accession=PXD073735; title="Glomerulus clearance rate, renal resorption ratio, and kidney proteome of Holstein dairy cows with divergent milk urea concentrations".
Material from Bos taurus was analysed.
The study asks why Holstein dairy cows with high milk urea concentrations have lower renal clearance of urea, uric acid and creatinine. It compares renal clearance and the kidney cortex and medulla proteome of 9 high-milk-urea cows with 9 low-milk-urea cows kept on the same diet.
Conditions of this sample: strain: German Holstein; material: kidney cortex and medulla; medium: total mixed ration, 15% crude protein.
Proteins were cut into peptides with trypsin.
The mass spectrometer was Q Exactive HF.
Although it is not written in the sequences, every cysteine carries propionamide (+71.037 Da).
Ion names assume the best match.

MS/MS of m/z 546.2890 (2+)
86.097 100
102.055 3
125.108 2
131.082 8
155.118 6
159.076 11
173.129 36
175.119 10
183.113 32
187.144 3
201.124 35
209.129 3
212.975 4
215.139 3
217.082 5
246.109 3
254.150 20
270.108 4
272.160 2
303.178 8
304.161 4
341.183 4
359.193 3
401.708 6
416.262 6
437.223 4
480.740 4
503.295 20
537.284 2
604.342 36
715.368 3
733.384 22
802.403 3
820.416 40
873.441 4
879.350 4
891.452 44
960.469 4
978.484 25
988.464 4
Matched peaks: 175.119 -> y1; 303.178 -> y2; 416.262 -> y3; 503.295 -> y4; 604.342 -> y5; 733.384 -> y6; 820.416 -> y7; 891.452 -> y8; 978.484 -> y9; 201.124 -> b2; 272.160 -> b3; 359.193 -> b4; 715.368 -> y6-H2O; 802.403 -> y7-H2O; 401.708 -> y7-H2O^2; 873.441 -> y8-H2O; 437.223 -> y8-H2O^2; 960.469 -> y9-H2O; 480.740 -> y9-H2O^2; 183.113 -> b2-H2O; 254.150 -> b3-H2O; 341.183 -> b4-H2O; 173.129 -> a2; 537.284 -> precursor-H2O^2; 131.082 -> int SA-CO; 159.076 -> int SA; 217.082 -> int SE; 246.109 -> int SAS; 86.097 -> immonium L/I; 102.055 -> immonium E
Top candidate: LSASETSLQR
Assignment confidence: 0.99
Modifications: none
Calculated mass: 1090.5619 Da
Precursor error: +1.5 ppm
Intensity explained: 93%
Bonds covered: 9 of 9
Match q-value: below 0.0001
Protein match: Early endosome antigen 1 (EEA1, A0AAA9T7M1)
Observed mass: 1090.563 Da
Residues the ladder does not order: none